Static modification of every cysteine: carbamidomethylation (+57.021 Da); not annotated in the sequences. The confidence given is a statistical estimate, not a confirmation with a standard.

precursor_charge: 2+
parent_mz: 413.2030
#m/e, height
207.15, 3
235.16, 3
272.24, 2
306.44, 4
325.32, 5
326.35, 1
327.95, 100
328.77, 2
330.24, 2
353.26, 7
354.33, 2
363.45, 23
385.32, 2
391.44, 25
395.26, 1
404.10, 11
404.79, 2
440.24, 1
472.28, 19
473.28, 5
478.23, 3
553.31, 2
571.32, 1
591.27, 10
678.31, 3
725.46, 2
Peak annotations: 207.15 is a2, 235.16 is b2, 330.24 is b3-H2O, 404.10 is prec-H2O++, 478.23 is y4, 591.27 is y5, 678.31 is y6
Proposed peptide: FSLSEDK
Estimated probability: 0.98
Modified residues: none
Mass error: -0.2 ppm
Neutral mass: 824.391 Da

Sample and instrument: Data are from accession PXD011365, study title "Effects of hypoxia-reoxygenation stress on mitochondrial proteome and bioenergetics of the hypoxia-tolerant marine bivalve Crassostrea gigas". Taxonomy: Magallana gigas. The proteins were cleaved with trypsin. Fragment masses are of low resolution, good to about 0.5 m/z.